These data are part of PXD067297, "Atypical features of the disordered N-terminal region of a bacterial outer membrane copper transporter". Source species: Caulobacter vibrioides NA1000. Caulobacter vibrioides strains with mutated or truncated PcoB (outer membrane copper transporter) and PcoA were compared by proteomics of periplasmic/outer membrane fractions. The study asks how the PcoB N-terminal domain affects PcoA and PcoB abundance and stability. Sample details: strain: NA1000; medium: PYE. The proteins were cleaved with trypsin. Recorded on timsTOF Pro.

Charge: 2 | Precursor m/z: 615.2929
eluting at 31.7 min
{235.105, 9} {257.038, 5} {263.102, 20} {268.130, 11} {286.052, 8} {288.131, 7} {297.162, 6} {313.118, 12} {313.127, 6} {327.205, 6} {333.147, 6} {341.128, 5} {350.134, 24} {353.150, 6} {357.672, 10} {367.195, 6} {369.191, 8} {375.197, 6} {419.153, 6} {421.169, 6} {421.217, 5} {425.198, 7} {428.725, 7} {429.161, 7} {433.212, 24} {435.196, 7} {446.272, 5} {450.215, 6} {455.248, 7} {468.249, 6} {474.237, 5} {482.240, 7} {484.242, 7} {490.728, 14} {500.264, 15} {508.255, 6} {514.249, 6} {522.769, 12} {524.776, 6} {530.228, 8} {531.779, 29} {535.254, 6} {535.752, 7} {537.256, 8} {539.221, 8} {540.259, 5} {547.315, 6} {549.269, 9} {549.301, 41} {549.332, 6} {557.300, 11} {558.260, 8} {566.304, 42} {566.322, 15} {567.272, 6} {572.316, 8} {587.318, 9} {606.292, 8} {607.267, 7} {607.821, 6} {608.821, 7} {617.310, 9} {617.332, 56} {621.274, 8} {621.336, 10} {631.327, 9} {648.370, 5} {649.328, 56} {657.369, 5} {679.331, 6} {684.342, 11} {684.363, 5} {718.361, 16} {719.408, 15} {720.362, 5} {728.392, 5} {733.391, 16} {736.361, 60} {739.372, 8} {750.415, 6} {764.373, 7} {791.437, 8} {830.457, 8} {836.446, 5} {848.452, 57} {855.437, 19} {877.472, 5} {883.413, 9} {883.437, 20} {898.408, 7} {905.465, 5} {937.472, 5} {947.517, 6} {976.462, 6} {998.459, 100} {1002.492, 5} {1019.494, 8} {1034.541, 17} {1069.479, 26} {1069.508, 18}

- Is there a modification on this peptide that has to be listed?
  Negative.

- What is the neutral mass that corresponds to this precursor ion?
  That works out to 1228.571 Da: (m/z − 1.00728) × 2.

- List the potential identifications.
  RYESLSFDAAA
Chance of being right: 0.95

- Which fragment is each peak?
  {"350.13": "int(SFD)", "421.22": "a3", "433.21": "b7-H2O(2+)", "490.73": "b8-H2O(2+)", "535.25": "b9(2+)", "535.75": "b9(2+)+i", "606.29": "precursor-H2O(2+)", "621.34": "a5", "631.33": "b5-H2O", "649.33": "b5", "718.36": "b6-H2O", "736.36": "b6", "855.44": "a7", "883.44": "b7", "998.46": "b8", "1069.51": "b9"}

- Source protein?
  Acyl-CoA dehydrogenase, short-chain specific (CCNA_01369, A0A0H3C7X5), residues 369 to 379.

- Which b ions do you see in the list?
  b5, b6, b7, b8 and b9.